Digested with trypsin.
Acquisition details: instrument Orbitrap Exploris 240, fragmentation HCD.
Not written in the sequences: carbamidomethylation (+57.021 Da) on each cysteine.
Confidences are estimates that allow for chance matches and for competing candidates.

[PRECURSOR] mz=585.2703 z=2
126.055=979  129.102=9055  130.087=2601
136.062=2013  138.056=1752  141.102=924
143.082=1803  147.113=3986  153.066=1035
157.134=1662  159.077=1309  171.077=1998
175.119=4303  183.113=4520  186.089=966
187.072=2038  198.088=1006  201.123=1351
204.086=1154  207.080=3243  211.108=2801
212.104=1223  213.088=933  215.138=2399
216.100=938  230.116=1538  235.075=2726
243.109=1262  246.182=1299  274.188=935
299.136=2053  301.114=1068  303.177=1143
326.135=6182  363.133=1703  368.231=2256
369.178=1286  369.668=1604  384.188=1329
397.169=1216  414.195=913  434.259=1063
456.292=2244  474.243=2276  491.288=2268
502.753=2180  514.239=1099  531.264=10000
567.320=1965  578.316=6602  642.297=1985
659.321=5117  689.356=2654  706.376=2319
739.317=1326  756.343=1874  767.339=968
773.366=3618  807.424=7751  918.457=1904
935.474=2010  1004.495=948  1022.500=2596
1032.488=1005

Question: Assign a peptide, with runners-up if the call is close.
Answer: [Gln->pyro-Glu]-QVDANQGGNQR (confidence 99%)

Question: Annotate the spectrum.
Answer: 175.119 = y1; 183.113 = a2; 211.108 = b2; 243.109 = int(QGG); 301.114 = int(DAN); 303.177 = y2; 326.135 = b3; 369.178 = a4; 397.169 = b4; 414.195 = y8-NH3^2+; 474.243 = y4; 514.239 = y5-NH3; 531.264 = y5; 642.297 = y6-NH3; 659.321 = y6; 756.343 = y7-NH3; 773.366 = y7

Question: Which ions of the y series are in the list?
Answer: y1, y2, y4, y5, y6 and y7.